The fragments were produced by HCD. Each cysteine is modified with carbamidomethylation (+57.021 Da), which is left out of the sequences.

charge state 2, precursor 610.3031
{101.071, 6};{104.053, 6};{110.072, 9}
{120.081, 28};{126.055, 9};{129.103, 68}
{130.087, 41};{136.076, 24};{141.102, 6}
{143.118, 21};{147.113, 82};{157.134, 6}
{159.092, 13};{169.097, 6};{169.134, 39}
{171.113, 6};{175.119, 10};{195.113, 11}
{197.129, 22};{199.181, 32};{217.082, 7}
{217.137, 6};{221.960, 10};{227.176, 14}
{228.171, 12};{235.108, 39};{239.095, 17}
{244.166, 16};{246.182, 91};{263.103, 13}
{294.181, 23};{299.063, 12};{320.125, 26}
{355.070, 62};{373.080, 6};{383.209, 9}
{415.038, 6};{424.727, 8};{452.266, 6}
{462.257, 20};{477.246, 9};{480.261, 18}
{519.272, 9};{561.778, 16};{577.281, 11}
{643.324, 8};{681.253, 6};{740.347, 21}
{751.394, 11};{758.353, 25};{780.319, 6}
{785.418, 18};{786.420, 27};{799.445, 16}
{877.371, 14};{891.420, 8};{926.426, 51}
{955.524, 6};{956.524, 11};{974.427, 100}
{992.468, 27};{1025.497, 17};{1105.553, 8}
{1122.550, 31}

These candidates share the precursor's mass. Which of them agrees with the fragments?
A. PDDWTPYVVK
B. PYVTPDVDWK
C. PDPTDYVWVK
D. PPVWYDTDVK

It's D: PPVWYDTDVK. Number of matched b and y ions: 5 for A, 3 for B, 5 for C and 15 for D.

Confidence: very strong
Ions assigned: 147.113 [y1 +K], 246.182 [y2 +V], 462.257 [y4 +TD], 577.281 [y5 +D], 740.347 [y6 +Y], 926.426 [y7 +W], 1025.497 [y8 +V], 1122.550 [y9 +P], 561.778 [y9^2+], 195.113 [b2 +PP], 294.181 [b3 +V], 480.261 [b4 +W], 643.324 [b5 +Y], 758.353 [b6 +D], 974.427 [b8 +TD], 129.103 [y1-H2O], 130.087 [y1-NH3], 228.171 [y2-H2O], 452.266 [a4], 169.134 [internal PV-CO], 197.129 [internal PV], 217.082 [internal DT], 383.209 [internal PVW], 136.076 [Y immonium], 159.092 [W immonium]